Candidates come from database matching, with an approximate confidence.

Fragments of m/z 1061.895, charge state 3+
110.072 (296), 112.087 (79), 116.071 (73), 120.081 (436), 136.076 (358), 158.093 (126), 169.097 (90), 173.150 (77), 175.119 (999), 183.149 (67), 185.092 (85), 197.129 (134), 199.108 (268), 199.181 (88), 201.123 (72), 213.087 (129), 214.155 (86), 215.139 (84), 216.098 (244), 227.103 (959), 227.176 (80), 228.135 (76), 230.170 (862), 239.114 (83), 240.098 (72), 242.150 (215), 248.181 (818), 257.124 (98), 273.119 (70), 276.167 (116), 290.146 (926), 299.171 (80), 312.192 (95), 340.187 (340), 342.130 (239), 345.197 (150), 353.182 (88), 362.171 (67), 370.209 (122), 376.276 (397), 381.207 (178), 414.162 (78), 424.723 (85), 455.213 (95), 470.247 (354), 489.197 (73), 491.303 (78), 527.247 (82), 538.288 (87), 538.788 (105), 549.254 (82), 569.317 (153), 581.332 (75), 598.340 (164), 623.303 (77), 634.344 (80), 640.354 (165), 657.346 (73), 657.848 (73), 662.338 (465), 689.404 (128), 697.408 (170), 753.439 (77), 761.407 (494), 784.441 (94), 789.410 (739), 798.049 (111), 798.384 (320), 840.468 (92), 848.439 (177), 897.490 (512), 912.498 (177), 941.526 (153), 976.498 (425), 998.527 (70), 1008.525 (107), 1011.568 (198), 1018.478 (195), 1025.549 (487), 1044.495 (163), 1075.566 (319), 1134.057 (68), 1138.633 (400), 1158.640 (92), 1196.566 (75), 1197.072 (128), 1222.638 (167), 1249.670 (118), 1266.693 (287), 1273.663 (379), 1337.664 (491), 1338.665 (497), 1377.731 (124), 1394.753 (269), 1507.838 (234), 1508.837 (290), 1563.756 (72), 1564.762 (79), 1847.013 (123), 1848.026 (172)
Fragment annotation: 175.119 = y(1) +R | 276.167 = y(2) +T | 470.247 = y(4) +GH | 569.317 = y(5) +V | 640.354 = y(6) +A | 753.439 = y(7) +L | 840.468 = y(8) +S | 897.490 = y(9) +G | 1025.549 = y(10) +Q | 1138.633 = y(11) +L | 1266.693 = y(12) +Q | 1394.753 = y(13) +Q | 1507.838 = y(14) +L | 1847.013 = y(17) +PEI | 345.197 = b(1) +(+229.16)-D | 549.254 = b(3) +M(+15.99)G | 662.338 = b(4) +L | 761.407 = b(5) +V | 848.439 = b(6) +S | 976.498 = b(7) +Q | 1075.566 = b(8) +V | 1222.638 = b(9) +F | 1337.664 = b(10) +D | 1563.756 = b(12) +PE | 158.093 = y(1)-17 | 1008.525 = y(10)-17 | 1249.670 = y(12)-17 | 1377.731 = y(13)-17 | 598.340 = b(4)-64 | 697.408 = b(5)-64 | 784.441 = b(6)-64 | 912.498 = b(7)-64 | 1011.568 = b(8)-64 | 1158.640 = b(9)-64 | 1273.663 = b(10)-64 | 634.344 = a(4) | 228.135 = internal AVG | 273.119 = internal QGS | 299.171 = internal LQG | 340.187 = internal PEI | 342.130 = internal DPE | 362.171 = internal VFD | 370.209 = internal LQQ | 455.213 = internal DPEI | 489.197 = internal FDPE | 581.332 = internal PEILQ | 110.072 = imm. H | 112.087 = imm. R-17 | 120.081 = imm. F | 230.170 = whole tag | 1338.665 = b(10) isotope | 1508.837 = y(14) isotope | 1564.762 = b(12) isotope | 1848.026 = y(17) isotope
Sequence: (+229.16)-DM(+15.99)GLVSQVFDPEILQQLQGSLAVGHTR
Conf.: high, 99%
PTMs: a TMT 6/10/11-plex tag on the N-terminus and oxidation on M2; Matched intensity: 60%; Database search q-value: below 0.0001; Protein match: Amidophosphoribosyltransferase (purF, Q55038); Location: 73-99

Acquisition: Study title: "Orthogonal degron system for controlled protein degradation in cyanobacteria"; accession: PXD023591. Organism: Synechococcus elongatus PCC 7942 = FACHB-805. Cleavage enzyme: trypsin.